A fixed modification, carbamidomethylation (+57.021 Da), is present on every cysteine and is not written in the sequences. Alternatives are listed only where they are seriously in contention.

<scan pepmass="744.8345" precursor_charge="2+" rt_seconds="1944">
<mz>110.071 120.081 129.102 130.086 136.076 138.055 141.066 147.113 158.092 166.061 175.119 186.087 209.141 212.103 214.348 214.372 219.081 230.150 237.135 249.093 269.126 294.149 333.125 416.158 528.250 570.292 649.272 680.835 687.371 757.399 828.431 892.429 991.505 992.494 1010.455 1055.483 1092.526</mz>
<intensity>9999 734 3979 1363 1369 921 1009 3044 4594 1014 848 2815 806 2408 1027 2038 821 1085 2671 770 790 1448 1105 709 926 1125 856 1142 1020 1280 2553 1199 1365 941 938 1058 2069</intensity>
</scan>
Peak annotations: 147.113 (y1); 294.149 (y2); 570.292 (y4); 892.429 (y7); 1055.483 (y8); 528.250 (y8²⁺); 186.087 (b2); 333.125 (b3); 129.102 (y1-H2O); 130.086 (y1-NH3); 230.150 (y2-CH4SO); 757.399 (y6-CH4SO); 828.431 (y7-CH4SO); 416.158 (b4-H2O); 158.092 (a2); 219.081 (internal AM[+15.9949]); 110.071 (immonium H); 136.076 (immonium Y)
Assignment: NAM[+15.9949]TYAHNYLM[+15.9949]K
Est. probability: 0.99
Monoisotopic mass: 1487.6537 Da; Error: +0.5 ppm; Share of listed intensity explained: 63%; Order not shown by the fragments: N1-A2, A6-N8, Y9-L10

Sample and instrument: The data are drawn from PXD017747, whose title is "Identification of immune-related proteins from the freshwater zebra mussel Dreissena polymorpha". Taxonomy: Dreissena polymorpha. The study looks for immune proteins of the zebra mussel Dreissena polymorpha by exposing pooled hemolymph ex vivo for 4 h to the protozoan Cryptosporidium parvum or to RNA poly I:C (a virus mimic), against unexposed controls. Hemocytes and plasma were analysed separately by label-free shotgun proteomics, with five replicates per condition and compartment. The peptides come from proteins digested with trypsin. These spectra were measured on Q Exactive HF.